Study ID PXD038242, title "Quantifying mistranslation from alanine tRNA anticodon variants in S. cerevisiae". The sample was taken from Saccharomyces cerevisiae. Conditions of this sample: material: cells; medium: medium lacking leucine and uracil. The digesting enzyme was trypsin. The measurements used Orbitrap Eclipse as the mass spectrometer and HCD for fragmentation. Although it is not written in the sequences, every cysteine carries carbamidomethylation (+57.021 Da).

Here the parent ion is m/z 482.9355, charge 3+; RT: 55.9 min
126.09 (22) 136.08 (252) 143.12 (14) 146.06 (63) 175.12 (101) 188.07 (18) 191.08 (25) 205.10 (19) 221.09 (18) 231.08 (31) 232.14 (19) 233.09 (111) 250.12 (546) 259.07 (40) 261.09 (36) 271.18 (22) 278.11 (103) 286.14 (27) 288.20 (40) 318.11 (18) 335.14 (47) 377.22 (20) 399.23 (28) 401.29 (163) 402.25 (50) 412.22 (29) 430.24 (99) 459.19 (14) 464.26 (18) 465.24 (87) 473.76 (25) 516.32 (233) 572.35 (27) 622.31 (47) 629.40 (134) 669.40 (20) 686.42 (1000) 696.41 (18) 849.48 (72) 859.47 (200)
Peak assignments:
y1 175.12
y2 232.14
y3 402.25
y5 572.35
imm(K(ac)-NH3) 126.09
imm(K(ac)) 143.12
What it could be:
1. VWK(+42.01)GSAFGGIK(+42.01)GR, long shot, 30%
Precursor neutral mass: 1445.785 Da